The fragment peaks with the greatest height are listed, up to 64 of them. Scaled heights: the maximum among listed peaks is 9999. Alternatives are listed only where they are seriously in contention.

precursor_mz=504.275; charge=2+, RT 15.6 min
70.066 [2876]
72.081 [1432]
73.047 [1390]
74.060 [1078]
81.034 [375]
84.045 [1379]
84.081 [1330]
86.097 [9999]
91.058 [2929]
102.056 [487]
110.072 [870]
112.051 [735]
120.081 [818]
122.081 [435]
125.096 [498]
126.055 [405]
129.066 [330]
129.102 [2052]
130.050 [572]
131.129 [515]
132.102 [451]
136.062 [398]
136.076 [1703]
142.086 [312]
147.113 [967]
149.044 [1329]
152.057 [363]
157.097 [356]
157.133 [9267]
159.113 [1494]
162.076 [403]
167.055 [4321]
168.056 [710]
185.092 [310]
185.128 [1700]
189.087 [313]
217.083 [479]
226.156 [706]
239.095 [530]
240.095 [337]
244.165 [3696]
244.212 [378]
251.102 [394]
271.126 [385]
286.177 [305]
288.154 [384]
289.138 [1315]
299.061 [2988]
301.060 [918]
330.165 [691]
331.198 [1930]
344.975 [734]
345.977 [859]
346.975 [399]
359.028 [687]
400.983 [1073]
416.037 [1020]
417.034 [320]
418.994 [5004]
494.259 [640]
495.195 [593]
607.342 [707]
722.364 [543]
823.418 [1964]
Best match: AITDLYSPK
Certainty: 99%
PTMs: none
Chemical formula: C46H74N10O15
Monoisotopic mass: 1006.5335 Da
Cleavages seen: 7 of 8
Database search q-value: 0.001
From protein: Prolyl 4-hydroxylase subunit alpha-3 (P4HA3, Q7Z4N8)
Residues: 166-174
Explained peaks:
mz,ion
147.113,y(1)
244.165,y(2)
331.198,y(3)
494.259,y(4)
607.342,y(5)
722.364,y(6)
823.418,y(7)
185.128,b(2)
286.177,b(3)
129.102,y(1)-18
226.156,y(2)-18
157.133,a(2)
157.097,SP-28 internal
185.092,SP internal
189.087,TD-28 internal
217.083,TD internal
251.102,YS internal
330.165,ITD internal
70.066,Imm-P
74.060,Imm-T
84.081,Imm-K-17
86.097,Imm-L/I
136.076,Imm-Y

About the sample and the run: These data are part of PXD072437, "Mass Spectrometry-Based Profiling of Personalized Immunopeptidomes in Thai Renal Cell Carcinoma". Sample source (organism): Homo sapiens. Tissue pulverised and lysed; HLA class I complexes immunopurified with W6/32 antibody on Protein G; peptides eluted in 10% acetic acid; offline RP-HPLC into 11 pooled fractions; nano LC-MS/MS on Q Exactive, label-free. Sample details: material: kidney tumour tissue; clinical group: renal cell carcinoma; extract: HLA class I immunopeptides (W6/32 immunoprecipitation); fraction: 1. The spectra come from peptides that were not subjected to protease digestion. MS instrument: Q Exactive HF.